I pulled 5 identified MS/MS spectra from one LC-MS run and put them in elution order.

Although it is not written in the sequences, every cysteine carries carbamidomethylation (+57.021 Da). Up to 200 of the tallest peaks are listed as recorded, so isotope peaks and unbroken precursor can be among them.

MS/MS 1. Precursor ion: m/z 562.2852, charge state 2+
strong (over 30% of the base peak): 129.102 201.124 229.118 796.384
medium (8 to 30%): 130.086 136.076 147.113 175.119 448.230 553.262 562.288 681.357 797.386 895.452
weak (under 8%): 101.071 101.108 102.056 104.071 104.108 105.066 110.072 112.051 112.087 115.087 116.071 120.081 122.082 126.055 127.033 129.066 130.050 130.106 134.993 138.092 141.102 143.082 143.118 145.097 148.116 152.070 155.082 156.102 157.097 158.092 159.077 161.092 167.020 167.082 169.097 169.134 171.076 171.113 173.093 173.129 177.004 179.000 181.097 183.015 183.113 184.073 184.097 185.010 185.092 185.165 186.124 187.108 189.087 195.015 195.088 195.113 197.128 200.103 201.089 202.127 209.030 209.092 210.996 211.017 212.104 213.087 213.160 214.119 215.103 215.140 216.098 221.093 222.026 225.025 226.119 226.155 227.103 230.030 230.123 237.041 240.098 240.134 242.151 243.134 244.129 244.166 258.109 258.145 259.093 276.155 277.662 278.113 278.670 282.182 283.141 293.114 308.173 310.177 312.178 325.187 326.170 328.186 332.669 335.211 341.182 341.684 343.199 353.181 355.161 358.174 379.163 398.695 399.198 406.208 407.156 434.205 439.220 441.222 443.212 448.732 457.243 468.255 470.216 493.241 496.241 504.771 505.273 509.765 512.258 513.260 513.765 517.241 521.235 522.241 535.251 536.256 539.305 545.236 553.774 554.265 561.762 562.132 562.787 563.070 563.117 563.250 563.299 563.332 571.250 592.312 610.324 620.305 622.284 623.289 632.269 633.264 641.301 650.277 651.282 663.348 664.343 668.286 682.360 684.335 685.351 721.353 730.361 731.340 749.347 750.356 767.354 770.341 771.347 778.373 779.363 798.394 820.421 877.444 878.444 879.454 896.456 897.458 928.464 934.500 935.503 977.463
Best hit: DLVDKGGYEK, 0.99
Calculated monoisotopic mass: 1122.5557 Da | Intensity explained: 68% | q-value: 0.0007
Peak labels: 201.124 = a2, 229.118 = b2, 129.102 = y1-H2O, 796.384 = y7, 895.452 = y8, 553.262 = y5, 147.113 = y1, 681.357 = y6, 130.086 = y1-NH3, 562.288 = p^2+, 448.230 = y8^2+, 136.076 = immonium Y, 797.386 = y7 isotope, 258.145 = y2-H2O, 896.456 = y8 isotope, 244.129 = int. DK, 562.787 = p^2+ isotope, 504.771 = y9^2+, 202.127 = a2 isotope, 398.695 = y7^2+, 102.056 = immonium E, 554.265 = y5 isotope, 496.241 = y4, 682.360 = y6 isotope, 276.155 = y2, 185.165 = int. LV-CO, 448.732 = y8^2+ isotope, 535.251 = y5-H2O, 778.373 = y7-H2O, 439.220 = y3, 328.186 = b3, 407.156 = int. GGYE, 341.182 = y6^2+, 278.113 = int. GGY, 230.123 = b2 isotope, 877.444 = y8-H2O, 406.208 = int. KGGY, 130.106 = y1-H2O isotope, 215.103 = int. VD, 187.108 = int. VD-CO, 553.774 = p-NH3^2+, 663.348 = y6-H2O, 505.273 = y9^2+ isotope, 685.351 = b7, 779.363 = y7-NH3, 798.394 = y7 2nd isotope, 341.684 = y6^2+ isotope, 186.124 = int. KG, 293.114 = int. YE, 148.116 = y1 isotope, 897.458 = y8 2nd isotope, 443.212 = b4, 610.324 = b6-H2O, 399.198 = y7^2+ isotope, 310.177 = b3-H2O, 343.199 = int. VDK, 213.160 = int. LV, 101.108 = immonium K, 878.444 = y8-H2O isotope, 221.093 = int. GY, 977.463 = b9, 358.174 = int. DKGG, 536.256 = y5-H2O isotope, 332.669 = y6-NH3^2+

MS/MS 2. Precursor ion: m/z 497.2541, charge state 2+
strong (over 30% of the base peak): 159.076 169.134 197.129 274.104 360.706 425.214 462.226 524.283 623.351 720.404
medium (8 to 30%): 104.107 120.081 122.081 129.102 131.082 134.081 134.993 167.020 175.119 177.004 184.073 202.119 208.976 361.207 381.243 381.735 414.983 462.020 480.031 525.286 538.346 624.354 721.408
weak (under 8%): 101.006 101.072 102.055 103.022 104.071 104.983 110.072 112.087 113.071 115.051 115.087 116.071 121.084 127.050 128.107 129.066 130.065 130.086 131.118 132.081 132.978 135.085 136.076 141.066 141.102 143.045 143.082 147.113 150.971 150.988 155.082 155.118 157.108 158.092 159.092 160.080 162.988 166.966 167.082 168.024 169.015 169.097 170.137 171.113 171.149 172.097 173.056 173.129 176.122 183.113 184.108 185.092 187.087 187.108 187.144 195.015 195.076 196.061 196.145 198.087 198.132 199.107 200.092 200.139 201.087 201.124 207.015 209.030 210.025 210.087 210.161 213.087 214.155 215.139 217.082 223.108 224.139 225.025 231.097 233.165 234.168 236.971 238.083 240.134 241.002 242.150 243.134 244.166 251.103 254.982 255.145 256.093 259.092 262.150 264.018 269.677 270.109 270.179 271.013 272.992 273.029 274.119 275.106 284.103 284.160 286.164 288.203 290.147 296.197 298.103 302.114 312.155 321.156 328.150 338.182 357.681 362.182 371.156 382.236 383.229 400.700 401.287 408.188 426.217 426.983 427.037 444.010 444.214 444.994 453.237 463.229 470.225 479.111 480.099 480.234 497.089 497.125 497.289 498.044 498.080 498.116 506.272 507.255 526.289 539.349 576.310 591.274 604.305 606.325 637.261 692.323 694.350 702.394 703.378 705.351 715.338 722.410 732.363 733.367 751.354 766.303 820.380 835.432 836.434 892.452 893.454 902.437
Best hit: TGDPVVSYR, 0.99
Calculated monoisotopic mass: 992.4927 Da | Intensity explained: 54% | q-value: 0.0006
Peak labels: 720.404 = y6, 524.283 = y4, 169.134 = int. PV-CO, 159.076 = b2, 623.351 = y5, 197.129 = int. PV, 360.706 = y6^2+, 425.214 = y3, 274.104 = b3, 175.119 = y1, 721.408 = y6 isotope, 131.082 = a2, 525.286 = y4 isotope, 361.207 = y6^2+ isotope, 624.354 = y5 isotope, 835.432 = y7, 213.087 = int. DP, 185.092 = int. DP-CO, 256.093 = b3-H2O, 136.076 = immonium Y, 296.197 = int. PVV, 892.452 = y8, 312.155 = int. DPV, 338.182 = y2, 408.188 = y3-NH3, 158.092 = y1-NH3, 321.156 = y2-NH3, 426.217 = y3 isotope, 141.066 = b2-H2O, 703.378 = y6-NH3, 507.255 = y4-NH3, 371.156 = b4, 170.137 = int. PV-CO isotope, 722.410 = y6 2nd isotope, 223.108 = int. SY-CO, 383.229 = int. PVVS, 470.225 = b5, 251.103 = int. SY, 198.132 = int. PV isotope, 275.106 = b3 isotope, 702.394 = y6-H2O, 160.080 = b2 isotope, 836.434 = y7 isotope, 112.087 = immonium R-NH3, 506.272 = y4-H2O, 169.097 = int. VS-H2O, 893.454 = y8 isotope, 173.056 = int. GD, 176.122 = y1 isotope, 187.108 = int. VS, 157.108 = y1-H2O, 270.109 = int. GDP, 606.325 = y5-NH3, 526.289 = y4 2nd isotope

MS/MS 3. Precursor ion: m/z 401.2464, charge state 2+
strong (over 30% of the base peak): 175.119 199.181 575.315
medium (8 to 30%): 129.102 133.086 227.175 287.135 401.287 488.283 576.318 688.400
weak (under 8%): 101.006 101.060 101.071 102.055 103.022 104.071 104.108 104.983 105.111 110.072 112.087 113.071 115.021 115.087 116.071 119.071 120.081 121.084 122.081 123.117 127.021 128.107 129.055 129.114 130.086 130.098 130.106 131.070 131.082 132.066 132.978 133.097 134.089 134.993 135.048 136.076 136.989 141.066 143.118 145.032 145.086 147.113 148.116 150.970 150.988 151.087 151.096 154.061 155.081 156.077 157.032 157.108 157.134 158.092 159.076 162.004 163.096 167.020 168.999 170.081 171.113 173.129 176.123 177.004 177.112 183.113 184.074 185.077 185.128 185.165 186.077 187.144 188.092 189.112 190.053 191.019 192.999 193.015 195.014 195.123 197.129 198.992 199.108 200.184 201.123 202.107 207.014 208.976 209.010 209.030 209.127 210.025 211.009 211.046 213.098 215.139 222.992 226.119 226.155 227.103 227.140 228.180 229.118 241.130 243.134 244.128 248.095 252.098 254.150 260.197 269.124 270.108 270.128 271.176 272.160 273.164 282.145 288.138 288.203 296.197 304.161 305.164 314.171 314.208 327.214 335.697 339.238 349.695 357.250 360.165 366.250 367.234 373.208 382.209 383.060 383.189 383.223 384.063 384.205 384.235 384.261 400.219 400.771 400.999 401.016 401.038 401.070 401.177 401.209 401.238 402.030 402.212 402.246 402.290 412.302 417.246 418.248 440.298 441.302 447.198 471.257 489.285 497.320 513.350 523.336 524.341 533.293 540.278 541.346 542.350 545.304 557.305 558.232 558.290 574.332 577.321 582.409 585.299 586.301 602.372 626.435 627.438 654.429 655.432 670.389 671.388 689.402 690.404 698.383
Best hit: LLSAIER, 0.98
Calculated monoisotopic mass: 800.4756 Da | Intensity explained: 61% | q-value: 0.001
Peak labels: 575.315 = y5, 199.181 = a2, 175.119 = y1, 576.318 = y5 isotope, 688.400 = y6, 227.175 = b2, 488.283 = y4, 287.135 = y2-NH3, 417.246 = y3, 200.184 = a2 isotope, 689.402 = y6 isotope, 670.389 = y6-H2O, 272.160 = int. LSA, 158.092 = y1-NH3, 304.161 = y2, 243.134 = int. IE, 173.129 = int. LS-CO, 201.123 = int. LS, 159.076 = int. SA, 131.082 = int. SA-CO, 558.290 = y5-NH3, 557.305 = y5-H2O, 577.321 = y5 2nd isotope, 254.150 = int. LSA-H2O, 112.087 = immonium R-NH3, 157.134 = int. AI-CO, 489.285 = y4 isotope, 215.139 = int. IE-CO, 176.123 = y1 isotope, 157.108 = y1-H2O, 671.388 = y6-H2O isotope, 185.128 = int. AI, 228.180 = b2 isotope, 102.055 = immonium E, 418.248 = y3 isotope, 296.197 = b3-H2O, 314.208 = b3, 471.257 = y4-NH3, 288.138 = y2-NH3 isotope, 183.113 = int. LS-H2O, 335.697 = y6-H2O^2+, 690.404 = y6 2nd isotope, 367.234 = b4-H2O, 314.171 = int. AIE, 273.164 = int. LSA isotope, 129.114 = immonium R, 305.164 = y2 isotope, 141.066 = int. SA-H2O
Likely also present: RGILTLK, charge 2, m/z 400.77; its peaks: 147.113 = y1, 260.197 = y2, 327.214 = b3, 440.298 = b4, 541.346 = b5, 654.429 = b6

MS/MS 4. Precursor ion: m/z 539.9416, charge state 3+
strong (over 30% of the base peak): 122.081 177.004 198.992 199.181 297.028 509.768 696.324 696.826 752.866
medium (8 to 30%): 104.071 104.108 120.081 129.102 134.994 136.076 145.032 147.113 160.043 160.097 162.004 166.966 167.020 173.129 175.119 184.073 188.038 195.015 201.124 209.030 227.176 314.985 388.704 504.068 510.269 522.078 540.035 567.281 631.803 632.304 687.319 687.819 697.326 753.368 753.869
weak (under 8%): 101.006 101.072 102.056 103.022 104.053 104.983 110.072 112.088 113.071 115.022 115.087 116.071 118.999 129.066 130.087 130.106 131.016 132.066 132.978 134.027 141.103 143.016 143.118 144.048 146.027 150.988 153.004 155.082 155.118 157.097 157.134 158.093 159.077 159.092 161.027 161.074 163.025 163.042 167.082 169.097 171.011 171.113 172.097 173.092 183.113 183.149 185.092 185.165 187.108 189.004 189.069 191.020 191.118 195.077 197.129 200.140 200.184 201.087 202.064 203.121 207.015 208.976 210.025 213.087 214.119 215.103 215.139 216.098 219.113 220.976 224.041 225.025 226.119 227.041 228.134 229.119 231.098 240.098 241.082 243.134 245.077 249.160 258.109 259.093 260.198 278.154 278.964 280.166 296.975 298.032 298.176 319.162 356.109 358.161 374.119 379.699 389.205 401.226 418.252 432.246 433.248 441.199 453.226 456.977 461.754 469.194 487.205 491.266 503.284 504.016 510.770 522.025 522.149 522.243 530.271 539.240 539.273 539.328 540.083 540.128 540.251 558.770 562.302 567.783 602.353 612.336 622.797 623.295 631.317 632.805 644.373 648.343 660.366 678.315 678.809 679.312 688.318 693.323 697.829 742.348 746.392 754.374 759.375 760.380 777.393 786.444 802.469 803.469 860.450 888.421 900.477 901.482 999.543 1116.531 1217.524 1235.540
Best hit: LLEEDLEQTESRR, 0.99
Calculated monoisotopic mass: 1616.8006 Da | Intensity explained: 44% | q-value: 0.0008
Peak labels: 696.324 = y11^2+, 199.181 = a2, 696.826 = y11^2+ isotope, 752.866 = y12^2+, 509.768 = y8^2+, 631.803 = y10^2+, 687.319 = y11-H2O^2+, 753.368 = y12^2+ isotope, 175.119 = y1, 567.281 = y9^2+, 632.304 = y10^2+ isotope, 697.326 = y11^2+ 2nd isotope, 227.176 = b2, 510.269 = y8^2+ isotope, 687.819 = y11-H2O^2+ isotope, 388.704 = y6^2+, 753.869 = y12^2+ 2nd isotope, 567.783 = y9^2+ isotope, 759.375 = y6-NH3, 102.056 = immonium E, 453.226 = y7^2+, 418.252 = y3, 631.317 = y5-NH3, 200.184 = a2 isotope, 356.109 = int. EED-H2O, 888.421 = y7-NH3, 688.318 = y11-H2O^2+ 2nd isotope, 622.797 = y10-H2O^2+, 697.829 = y11^2+ 3rd isotope, 112.088 = immonium R-NH3, 401.226 = y3-NH3, 530.271 = y4-NH3, 632.805 = y10^2+ 2nd isotope, 510.770 = y8^2+ 2nd isotope, 389.205 = y6^2+ isotope, 623.295 = y10-H2O^2+ isotope, 158.093 = y1-NH3, 374.119 = int. EED, 101.072 = immonium Q, 487.205 = int. LEED, 754.374 = y12^2+ 3rd isotope, 648.343 = y5, 760.380 = y6-NH3 isotope, 1116.531 = y9-NH3, 358.161 = int. EDL, 558.770 = y9-NH3^2+, 379.699 = y6-H2O^2+

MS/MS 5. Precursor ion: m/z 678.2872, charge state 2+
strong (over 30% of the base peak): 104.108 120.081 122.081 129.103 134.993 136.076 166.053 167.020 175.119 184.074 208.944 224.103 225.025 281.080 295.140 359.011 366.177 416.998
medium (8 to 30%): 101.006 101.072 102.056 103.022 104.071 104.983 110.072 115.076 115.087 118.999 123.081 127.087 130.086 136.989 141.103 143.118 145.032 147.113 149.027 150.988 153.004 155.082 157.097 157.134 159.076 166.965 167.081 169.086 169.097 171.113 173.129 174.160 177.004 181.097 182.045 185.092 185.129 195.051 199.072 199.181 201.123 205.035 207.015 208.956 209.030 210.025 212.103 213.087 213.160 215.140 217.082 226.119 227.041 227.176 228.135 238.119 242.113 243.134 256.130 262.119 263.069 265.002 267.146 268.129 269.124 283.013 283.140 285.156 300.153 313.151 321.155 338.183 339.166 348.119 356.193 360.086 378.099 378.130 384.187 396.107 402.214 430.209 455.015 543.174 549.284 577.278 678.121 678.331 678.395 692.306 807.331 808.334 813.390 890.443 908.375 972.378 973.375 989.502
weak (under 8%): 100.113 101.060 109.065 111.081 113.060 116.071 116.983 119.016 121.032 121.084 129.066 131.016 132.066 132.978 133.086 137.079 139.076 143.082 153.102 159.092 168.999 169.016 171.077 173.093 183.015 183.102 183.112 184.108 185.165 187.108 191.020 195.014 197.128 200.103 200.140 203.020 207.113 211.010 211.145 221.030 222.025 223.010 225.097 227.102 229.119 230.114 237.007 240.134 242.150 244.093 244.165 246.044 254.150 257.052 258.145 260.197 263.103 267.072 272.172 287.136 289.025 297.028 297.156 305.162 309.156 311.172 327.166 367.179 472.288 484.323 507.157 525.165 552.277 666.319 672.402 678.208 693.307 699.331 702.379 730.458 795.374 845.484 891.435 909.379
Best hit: GPSAAPAGGFFDDM[+15.9949], 0.90
Calculated monoisotopic mass: 1354.5500 Da | Intensity explained: 30% | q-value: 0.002
Peak labels: 166.053 = y1, 120.081 = immonium F, 281.080 = y2, 366.177 = b5-H2O, 224.103 = b3-H2O, 295.140 = b4-H2O, 430.209 = int. PAGGF, 356.193 = a5, 217.082 = y2-CH4SO, 155.082 = b2, 396.107 = y3, 313.151 = b4, 972.378 = y9, 242.113 = b3, 283.140 = int. PAGG, 226.119 = int. PAG, 908.375 = y9-CH4SO, 384.187 = b5, 263.069 = y2-H2O, 543.174 = y4, 238.119 = int. PSA-H2O, 127.087 = a2, 378.099 = y3-H2O, 577.278 = int. PAGGFF, 102.056 = y1-CH4SO, 262.119 = int. GGF, 378.130 = int. FDD, 256.130 = int. PSA, 973.375 = y9 isotope, 212.103 = int. SAA-H2O, 285.156 = a4, 813.390 = b10, 230.114 = int. SAA, 297.156 = int. APAG, 552.277 = b7, 525.165 = y4-H2O, 327.166 = int. PSAA, 311.172 = int. AAPA, 240.134 = int. AAP, 666.319 = b9, 909.379 = y9-CH4SO isotope, 367.179 = b5-H2O isotope, 795.374 = b10-H2O, 121.084 = immonium F isotope

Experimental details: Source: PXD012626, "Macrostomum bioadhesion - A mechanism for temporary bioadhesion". Origin (species): Macrostomum lignano. Conditions of this sample: strain: DV1. Digestion enzyme: trypsin. The spectra come from Q Exactive, and fragmentation was by HCD.